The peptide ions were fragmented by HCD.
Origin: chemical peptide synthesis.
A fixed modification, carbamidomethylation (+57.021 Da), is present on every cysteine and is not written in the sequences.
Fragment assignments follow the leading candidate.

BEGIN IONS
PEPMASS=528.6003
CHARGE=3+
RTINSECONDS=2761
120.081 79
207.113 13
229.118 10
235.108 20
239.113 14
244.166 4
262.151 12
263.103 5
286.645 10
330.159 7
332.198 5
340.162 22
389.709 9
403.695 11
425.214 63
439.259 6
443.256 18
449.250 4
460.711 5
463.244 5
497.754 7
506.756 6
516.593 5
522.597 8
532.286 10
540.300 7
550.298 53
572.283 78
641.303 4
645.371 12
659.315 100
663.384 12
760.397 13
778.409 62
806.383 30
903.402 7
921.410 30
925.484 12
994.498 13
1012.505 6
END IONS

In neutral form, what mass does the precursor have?
In daltons, 1582.779, from (m/z − 1.00728) × 3.

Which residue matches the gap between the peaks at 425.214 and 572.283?
The distance between the peaks is 147.069, which fits the residue mass of phenylalanine (F), 147.068.

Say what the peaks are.
mz,ion
659.315,y5
120.081,imm. F
572.283,y4
425.214,y3
778.409,b7
550.298,b5
806.383,y6
921.410,y7
340.162,b3
235.108,internal FS
239.113,b2
760.397,b7-H2O
994.498,b9-H2O
207.113,internal FS-CO
262.151,y2
663.384,b6
645.371,b6-H2O
925.484,b8
403.695,y6 2+
532.286,b5-H2O
286.645,y4 2+
229.118,internal LD
389.709,b7 2+
522.597,prec-H2O 3+
497.754,b9-H2O 2+
903.402,y7-H2O
330.159,y5 2+
506.756,b9 2+
1012.505,b9
463.244,b8 2+
263.103,internal DF
332.198,b6 2+
641.303,y5-H2O
449.250,internal HTPL

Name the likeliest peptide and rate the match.
THTPLLDFSFYSR, probability 0.99

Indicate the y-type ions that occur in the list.
y2, y3, y4, y5, y6 and y7.

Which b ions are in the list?
b2, b3, b5, b6, b7, b8 and b9.

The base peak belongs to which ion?
The peak at m/z 659.315 is assigned to y5, which represents the last 5 residues (SFYSR), charge 1+.